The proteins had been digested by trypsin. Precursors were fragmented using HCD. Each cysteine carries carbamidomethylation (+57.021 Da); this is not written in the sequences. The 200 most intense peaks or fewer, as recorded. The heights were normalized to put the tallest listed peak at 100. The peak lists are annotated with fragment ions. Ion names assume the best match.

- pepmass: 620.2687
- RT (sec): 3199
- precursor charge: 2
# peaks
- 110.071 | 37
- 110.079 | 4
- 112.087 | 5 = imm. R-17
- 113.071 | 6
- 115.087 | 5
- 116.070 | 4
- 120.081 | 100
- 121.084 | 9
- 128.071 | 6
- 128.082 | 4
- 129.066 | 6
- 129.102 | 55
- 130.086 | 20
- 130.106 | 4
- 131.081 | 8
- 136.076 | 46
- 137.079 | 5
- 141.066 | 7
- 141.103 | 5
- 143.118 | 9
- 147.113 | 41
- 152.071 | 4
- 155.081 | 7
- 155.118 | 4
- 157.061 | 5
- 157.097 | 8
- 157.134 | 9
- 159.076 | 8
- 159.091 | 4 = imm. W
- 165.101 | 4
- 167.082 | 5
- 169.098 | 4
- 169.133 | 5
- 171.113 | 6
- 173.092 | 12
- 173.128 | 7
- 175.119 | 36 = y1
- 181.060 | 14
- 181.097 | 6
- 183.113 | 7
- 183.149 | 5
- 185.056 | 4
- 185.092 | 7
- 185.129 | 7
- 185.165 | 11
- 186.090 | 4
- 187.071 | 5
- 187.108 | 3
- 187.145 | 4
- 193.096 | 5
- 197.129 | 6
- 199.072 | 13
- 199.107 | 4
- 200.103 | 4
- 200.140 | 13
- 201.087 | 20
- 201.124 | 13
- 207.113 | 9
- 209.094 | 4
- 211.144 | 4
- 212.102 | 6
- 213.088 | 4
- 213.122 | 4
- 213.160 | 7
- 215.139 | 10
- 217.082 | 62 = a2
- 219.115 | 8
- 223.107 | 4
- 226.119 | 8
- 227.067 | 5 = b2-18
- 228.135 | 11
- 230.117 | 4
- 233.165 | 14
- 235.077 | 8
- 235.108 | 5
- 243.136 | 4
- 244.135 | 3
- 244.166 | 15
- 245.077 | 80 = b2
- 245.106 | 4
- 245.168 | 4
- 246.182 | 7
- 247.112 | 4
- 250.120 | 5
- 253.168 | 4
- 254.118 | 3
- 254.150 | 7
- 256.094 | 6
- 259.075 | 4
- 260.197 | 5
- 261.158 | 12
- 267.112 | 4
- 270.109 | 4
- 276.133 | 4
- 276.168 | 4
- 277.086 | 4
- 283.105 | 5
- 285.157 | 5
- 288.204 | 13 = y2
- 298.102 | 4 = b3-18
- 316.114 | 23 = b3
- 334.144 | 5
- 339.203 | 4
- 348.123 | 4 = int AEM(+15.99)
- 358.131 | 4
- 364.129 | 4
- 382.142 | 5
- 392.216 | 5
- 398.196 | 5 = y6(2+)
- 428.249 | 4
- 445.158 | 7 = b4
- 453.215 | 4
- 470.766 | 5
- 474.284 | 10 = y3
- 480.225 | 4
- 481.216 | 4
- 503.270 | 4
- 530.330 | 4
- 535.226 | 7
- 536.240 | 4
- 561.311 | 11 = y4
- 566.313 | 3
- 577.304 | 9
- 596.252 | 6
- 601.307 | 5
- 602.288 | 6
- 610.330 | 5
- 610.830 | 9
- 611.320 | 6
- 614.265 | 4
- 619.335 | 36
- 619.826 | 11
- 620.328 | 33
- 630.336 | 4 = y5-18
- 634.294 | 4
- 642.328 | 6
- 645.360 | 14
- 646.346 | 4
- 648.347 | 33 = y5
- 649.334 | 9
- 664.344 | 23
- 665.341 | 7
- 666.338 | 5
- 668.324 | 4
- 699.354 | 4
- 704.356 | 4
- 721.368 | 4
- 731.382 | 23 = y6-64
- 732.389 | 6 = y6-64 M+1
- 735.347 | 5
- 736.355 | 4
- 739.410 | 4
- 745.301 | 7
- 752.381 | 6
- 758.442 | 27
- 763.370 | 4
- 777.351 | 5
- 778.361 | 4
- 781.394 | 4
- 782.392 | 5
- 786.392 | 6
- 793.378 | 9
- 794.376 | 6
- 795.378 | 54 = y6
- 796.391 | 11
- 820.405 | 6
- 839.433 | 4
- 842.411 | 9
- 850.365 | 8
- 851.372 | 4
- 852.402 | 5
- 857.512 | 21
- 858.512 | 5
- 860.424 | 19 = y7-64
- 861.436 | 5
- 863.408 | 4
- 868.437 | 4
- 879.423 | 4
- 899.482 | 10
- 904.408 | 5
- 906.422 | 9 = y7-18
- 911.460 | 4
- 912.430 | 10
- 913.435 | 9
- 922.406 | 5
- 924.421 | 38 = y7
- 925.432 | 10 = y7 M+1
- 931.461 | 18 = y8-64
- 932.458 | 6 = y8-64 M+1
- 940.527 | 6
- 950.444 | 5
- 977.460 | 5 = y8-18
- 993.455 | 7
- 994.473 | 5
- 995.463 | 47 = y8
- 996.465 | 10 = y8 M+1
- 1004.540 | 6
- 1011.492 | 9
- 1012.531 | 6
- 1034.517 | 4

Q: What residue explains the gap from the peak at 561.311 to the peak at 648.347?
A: Spacing 87.036 -> serine (S), residue mass 87.032.

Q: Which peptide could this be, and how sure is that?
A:
#1 DEAEM(+15.99)SSWLR 0.99

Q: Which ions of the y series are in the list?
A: y1, y2, y3, y4, y5, y6, y7 and y8.

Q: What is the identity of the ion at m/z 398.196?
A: m/z 398.196 corresponds to y6(2+), i.e. the last 6 residues (MSSWLR), charge 2+.